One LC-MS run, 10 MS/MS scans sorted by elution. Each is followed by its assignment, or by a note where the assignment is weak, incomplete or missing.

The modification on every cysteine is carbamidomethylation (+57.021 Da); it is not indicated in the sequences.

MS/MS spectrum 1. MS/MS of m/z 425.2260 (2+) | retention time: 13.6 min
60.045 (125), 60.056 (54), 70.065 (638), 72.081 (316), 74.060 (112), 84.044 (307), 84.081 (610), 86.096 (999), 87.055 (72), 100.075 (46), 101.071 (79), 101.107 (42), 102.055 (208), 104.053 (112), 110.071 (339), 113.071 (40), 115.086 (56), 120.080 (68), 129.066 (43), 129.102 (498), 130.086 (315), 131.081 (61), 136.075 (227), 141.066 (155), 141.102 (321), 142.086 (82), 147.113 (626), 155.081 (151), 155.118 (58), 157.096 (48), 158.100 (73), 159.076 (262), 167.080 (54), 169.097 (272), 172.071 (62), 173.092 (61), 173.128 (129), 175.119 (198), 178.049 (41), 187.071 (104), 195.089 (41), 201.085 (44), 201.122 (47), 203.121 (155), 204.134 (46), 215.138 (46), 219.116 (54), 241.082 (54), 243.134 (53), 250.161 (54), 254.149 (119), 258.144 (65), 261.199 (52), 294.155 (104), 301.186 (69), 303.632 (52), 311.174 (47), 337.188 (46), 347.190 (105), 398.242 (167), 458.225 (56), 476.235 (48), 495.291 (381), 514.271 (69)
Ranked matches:
1) GEPAPPPGK, 90%
Identified fragments: y1 = 147.113; y2 = 204.134; y3 = 301.186; y4 = 398.242; y5 = 495.291; b2 = 187.071; y1-H2O = 129.102; y1-NH3 = 130.086; a2 = 159.076; imm P = 70.065; imm E-H2O = 84.044; imm K-NH3 = 84.081; imm K = 101.107; imm E = 102.055

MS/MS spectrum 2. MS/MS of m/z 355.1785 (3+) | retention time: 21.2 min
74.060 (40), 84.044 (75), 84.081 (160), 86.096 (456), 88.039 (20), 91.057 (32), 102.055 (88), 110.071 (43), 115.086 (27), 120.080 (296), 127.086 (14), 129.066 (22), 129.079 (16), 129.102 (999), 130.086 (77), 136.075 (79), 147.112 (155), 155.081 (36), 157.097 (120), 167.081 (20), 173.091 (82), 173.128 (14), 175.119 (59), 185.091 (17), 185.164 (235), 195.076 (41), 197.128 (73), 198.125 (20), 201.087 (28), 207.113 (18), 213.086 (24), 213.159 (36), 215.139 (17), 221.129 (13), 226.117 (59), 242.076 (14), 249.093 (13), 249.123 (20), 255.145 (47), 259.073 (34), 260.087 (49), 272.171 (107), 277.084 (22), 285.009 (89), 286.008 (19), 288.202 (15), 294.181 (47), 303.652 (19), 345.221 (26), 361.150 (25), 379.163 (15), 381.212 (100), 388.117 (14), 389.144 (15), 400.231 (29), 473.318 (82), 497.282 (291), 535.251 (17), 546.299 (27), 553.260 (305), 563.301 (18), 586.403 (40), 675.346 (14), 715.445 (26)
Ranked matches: unidentified

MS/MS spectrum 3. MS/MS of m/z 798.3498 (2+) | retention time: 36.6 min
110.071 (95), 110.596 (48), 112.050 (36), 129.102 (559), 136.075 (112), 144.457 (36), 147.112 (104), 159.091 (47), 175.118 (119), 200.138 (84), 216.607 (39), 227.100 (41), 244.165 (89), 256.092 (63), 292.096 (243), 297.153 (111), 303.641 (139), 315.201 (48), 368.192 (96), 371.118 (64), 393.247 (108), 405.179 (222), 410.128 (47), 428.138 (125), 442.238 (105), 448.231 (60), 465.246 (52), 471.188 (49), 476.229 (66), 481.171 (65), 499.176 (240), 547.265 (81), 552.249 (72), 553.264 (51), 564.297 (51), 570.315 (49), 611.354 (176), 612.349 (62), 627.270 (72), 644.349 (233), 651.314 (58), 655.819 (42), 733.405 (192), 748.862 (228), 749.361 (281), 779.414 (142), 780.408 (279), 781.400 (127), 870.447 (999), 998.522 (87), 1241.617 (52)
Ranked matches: none found

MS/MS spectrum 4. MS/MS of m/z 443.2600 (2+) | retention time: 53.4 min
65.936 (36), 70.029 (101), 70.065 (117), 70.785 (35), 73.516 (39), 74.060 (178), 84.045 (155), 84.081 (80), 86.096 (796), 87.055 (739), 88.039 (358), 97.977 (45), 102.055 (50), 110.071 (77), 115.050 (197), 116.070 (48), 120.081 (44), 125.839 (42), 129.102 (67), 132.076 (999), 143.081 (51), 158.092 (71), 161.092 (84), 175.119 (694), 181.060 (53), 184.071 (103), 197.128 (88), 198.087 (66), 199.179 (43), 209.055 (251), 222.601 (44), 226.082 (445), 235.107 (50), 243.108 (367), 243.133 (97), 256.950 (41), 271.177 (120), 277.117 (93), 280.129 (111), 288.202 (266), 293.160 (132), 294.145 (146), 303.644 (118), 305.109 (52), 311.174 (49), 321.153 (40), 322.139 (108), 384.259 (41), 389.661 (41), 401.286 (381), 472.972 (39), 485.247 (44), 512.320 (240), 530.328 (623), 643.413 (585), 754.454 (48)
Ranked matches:
1) NQLELLR, 90%
Identified fragments: y1 = 175.119; y2 = 288.202; y3 = 401.286; y4 = 530.328; y5 = 643.413; b2 = 243.108; y1-NH3 = 158.092; y2-NH3 = 271.177; y3-NH3 = 384.259; y4-H2O = 512.320; b2-NH3 = 226.082; a1 = 87.055; LE internal = 243.133; imm E-H2O = 84.045; imm L/I = 86.096; imm E = 102.055

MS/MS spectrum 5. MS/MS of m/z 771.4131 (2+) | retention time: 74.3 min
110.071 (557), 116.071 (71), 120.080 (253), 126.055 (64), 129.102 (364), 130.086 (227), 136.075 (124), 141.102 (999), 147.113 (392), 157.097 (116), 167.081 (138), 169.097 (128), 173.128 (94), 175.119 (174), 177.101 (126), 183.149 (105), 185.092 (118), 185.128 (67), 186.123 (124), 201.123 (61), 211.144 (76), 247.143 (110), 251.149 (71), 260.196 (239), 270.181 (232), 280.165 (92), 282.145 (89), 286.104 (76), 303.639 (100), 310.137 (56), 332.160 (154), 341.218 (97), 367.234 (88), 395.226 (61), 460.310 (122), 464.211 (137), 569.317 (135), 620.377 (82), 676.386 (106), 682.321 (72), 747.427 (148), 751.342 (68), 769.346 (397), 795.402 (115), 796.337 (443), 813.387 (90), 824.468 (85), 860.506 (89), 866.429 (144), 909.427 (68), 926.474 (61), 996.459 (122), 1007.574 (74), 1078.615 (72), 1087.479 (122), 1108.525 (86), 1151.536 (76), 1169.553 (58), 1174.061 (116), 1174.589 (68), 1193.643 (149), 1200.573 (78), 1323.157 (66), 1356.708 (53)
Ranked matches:
1) ITSADGHIESSALLK, 65%
2) anything else, 35%
Identified fragments: y1 = 147.113; y2 = 260.196; y7 = 747.427; y8 = 860.506; b7 = 682.321; b8 = 795.402; b12 = 1169.553; y1-H2O = 129.102; y1-NH3 = 130.086; b12-H2O = 1151.536; imm H = 110.071

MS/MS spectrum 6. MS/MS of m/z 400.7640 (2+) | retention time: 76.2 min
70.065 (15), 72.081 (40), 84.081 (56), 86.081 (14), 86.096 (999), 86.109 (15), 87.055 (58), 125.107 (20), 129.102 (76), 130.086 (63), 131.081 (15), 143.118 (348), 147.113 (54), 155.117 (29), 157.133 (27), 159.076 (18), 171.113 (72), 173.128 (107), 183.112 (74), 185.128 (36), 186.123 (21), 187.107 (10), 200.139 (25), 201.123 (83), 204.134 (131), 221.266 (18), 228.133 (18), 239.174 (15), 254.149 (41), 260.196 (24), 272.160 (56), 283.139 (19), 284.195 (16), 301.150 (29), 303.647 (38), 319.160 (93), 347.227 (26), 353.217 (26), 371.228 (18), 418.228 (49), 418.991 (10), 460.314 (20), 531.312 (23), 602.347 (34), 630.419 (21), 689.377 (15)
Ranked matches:
1) GLGILSLK, 85%
2) anything else, 15%
Identified fragments: y1 = 147.113; y2 = 260.196; y3 = 347.227; y4 = 460.314; y6 = 630.419; b2 = 171.113; b3 = 228.133; y1-H2O = 129.102; y1-NH3 = 130.086; a2 = 143.118; a3 = 200.139; LS-CO internal = 173.128; LS-H2O internal = 183.112; LS internal = 201.123; LGI internal = 284.195; GILS internal = 371.228; imm K-NH3 = 84.081; imm L/I = 86.096

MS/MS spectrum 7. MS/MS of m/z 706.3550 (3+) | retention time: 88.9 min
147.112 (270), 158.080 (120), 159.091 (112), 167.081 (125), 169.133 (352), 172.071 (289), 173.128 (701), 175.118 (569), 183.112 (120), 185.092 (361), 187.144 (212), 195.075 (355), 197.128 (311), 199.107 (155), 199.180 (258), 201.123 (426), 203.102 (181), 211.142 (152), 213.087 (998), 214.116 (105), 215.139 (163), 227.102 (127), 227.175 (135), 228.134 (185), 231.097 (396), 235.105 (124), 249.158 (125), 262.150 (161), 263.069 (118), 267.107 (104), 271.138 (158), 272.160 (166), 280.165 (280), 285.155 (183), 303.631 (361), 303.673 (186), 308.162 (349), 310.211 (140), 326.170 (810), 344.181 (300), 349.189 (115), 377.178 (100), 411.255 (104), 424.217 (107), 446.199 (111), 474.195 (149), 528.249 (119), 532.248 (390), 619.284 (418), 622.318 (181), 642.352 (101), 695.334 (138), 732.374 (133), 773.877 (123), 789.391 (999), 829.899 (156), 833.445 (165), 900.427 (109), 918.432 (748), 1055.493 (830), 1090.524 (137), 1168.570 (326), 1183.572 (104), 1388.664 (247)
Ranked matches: no reliable match

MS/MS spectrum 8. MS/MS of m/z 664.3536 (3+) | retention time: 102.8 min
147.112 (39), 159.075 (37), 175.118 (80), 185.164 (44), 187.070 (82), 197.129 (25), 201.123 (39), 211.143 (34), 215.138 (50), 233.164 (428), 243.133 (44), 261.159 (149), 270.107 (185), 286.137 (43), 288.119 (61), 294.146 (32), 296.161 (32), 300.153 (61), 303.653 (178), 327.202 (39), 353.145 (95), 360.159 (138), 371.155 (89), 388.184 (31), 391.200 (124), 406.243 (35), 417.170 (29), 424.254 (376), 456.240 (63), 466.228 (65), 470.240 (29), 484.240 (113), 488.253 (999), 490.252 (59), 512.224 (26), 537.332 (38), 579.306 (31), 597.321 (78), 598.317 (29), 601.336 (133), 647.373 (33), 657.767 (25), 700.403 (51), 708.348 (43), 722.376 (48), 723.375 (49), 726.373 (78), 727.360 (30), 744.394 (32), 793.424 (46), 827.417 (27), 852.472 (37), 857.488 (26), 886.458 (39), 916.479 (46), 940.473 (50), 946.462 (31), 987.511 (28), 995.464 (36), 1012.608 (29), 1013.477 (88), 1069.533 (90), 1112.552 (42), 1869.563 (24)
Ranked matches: unknown

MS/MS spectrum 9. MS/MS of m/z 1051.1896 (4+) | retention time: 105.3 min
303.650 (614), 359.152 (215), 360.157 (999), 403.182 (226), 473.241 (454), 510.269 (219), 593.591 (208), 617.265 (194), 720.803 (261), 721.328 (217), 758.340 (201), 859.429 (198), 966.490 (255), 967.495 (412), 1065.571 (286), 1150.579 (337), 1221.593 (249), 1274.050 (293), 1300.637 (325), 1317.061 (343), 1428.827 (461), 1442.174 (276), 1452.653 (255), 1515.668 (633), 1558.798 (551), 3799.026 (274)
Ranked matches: unassigned

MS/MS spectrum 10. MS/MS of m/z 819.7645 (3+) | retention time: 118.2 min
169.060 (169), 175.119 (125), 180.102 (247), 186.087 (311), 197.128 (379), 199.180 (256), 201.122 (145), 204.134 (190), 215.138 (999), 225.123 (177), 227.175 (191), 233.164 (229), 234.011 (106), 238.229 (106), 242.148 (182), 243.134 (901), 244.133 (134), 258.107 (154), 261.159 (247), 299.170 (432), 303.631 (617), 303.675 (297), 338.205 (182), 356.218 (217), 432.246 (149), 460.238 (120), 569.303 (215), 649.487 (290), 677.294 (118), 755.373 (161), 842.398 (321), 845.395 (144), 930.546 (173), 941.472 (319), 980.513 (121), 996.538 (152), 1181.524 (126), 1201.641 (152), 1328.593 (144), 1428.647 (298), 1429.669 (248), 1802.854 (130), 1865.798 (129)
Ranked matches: unassigned
Several fragments fit a peptide of similar m/z: ELLLGQLFLTEQEVSGEHLDGK/3 at m/z 819.09, with y2 = 204.134; b2 = 243.134; b3 = 356.218; y4 = 432.246; y5 = 569.303; y7 = 755.373; y8 = 842.398; y9 = 941.472

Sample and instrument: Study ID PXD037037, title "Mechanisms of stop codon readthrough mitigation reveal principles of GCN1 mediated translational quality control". The study covers Caenorhabditis elegans and Homo sapiens. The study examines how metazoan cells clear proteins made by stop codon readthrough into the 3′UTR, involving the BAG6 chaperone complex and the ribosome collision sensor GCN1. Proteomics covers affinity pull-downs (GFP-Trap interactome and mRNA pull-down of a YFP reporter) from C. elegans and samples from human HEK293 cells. Protease for the digest: trypsin. Mass spectrometer: Q Exactive HF. Fragmentation method: HCD.